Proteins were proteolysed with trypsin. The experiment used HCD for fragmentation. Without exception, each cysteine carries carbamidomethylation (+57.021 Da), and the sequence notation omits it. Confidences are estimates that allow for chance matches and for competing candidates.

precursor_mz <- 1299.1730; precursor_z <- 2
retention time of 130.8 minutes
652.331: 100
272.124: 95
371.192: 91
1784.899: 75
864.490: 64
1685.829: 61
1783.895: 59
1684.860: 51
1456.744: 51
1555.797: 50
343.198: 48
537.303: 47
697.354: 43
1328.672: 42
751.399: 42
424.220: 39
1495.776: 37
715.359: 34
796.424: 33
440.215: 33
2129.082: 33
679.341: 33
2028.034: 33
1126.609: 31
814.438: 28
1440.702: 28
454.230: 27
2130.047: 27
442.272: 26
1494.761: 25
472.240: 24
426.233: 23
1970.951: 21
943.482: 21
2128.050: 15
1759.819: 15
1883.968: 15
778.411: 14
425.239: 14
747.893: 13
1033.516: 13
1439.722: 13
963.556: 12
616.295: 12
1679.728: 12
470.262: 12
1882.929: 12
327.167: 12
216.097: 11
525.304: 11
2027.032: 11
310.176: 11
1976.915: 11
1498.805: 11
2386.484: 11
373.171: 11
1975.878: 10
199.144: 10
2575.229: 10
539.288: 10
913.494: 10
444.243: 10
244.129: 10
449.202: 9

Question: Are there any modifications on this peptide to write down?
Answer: No reportable modification.

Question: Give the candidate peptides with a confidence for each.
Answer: VGDVVTGSVVEVQSDYVLVDINYK (confidence 0.99)

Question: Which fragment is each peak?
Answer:
652.331: y5+
272.124: b3+
371.192: b4+
1784.899: y15+ 13C
864.490: y7+
1783.895: y15+
1684.860: y14+
1456.744: y12+
1555.797: y13+
343.198: a4+
537.303: y4+
697.354: b8-H2O+
1328.672: y11+
751.399: y6+
424.220: y3+
715.359: b8+
796.424: b9-H2O+
1126.609: y9+
814.438: b9+
2128.050: y19+
778.411: y13++
1439.722: y12-NH3+
963.556: y8+
470.262: b5+
216.097: internal QS
2027.032: y18+
310.176: y2+
199.144: internal VV
913.494: b10+
244.129: a3+

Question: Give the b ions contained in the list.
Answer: b3, b4, b5, b8, b9 and b10.

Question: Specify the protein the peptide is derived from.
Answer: Small ribosomal subunit protein bS1 (rpsA, Q6MP05, Bdellovibrio bacteriovorus), residues 54 to 77.

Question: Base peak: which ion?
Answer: The ion observed at m/z 652.331 is y5+. It represents the last 5 residues (DINYK), charge 1+.

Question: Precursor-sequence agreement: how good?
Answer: The expected m/z is 1299.1709, making the error +1.6 ppm.